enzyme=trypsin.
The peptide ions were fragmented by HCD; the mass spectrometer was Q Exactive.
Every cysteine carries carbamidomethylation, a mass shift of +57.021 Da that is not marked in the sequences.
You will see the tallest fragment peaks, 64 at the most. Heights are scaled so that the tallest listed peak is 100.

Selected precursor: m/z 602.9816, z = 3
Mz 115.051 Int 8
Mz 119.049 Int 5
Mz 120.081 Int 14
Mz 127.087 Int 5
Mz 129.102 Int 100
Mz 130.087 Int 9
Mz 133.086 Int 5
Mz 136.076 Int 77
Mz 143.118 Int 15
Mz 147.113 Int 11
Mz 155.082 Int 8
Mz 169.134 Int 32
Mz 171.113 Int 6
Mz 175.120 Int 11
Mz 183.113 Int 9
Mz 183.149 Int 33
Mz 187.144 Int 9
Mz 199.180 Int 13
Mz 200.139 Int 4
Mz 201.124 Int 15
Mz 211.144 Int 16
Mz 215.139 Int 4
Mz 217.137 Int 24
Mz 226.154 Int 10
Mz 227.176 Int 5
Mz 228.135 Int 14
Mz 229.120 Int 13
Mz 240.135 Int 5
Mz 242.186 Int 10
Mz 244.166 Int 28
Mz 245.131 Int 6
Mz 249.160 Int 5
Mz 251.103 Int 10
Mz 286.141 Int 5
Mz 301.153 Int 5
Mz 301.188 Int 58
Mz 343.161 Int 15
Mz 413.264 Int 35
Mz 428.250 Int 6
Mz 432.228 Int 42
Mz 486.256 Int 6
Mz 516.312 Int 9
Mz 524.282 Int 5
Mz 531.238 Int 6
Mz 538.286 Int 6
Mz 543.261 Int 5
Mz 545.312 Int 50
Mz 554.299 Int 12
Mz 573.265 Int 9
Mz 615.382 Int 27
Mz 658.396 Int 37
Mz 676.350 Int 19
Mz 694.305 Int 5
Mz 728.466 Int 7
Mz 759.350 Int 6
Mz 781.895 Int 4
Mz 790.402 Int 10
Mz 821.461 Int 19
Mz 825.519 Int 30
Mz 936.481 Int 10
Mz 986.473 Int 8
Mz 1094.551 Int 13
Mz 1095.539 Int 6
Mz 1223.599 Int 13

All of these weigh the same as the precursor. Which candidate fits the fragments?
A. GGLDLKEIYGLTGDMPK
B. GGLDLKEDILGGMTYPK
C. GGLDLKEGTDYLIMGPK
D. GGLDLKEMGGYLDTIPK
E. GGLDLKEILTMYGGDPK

Choice C, GGLDLKEGTDYLIMGPK. How many b and y ions match? 9 for A, 9 for B, 16 for C, 9 for D and 9 for E.

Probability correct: 99%
Interpreted peaks:
| m/z | ion |
|---|---|
| 115.051 | b(2) |
| 127.087 | internal GP-CO |
| 129.102 | y(1)-H2O |
| 130.087 | y(1)-NH3 |
| 136.076 | Y immonium |
| 143.118 | internal GL-CO |
| 147.113 | y(1) |
| 155.082 | internal GP |
| 171.113 | internal GL |
| 199.180 | internal LI-CO |
| 200.139 | a(3) |
| 201.124 | internal LD-CO |
| 217.137 | internal IM-CO |
| 226.154 | y(2)-H2O |
| 227.176 | internal LI |
| 228.135 | b(3) |
| 229.120 | internal LD |
| 242.186 | internal LK |
| 244.166 | y(2) |
| 245.131 | internal IM |
| 286.141 | internal GLD |
| 301.188 | y(3) |
| 343.161 | b(4) |
| 428.250 | internal LKEG |
| 432.228 | y(4) |
| 486.256 | internal DLKE |
| 545.312 | y(5) |
| 658.396 | y(6) |
| 676.350 | y(12)^2 |
| 781.895 | y(14)-NH3^2 |
| 790.402 | y(14)^2 |
| 821.461 | y(7) |
| 936.481 | y(8) |
| 986.473 | b(10) |
| 1094.551 | y(10) |
| 1223.599 | y(11) |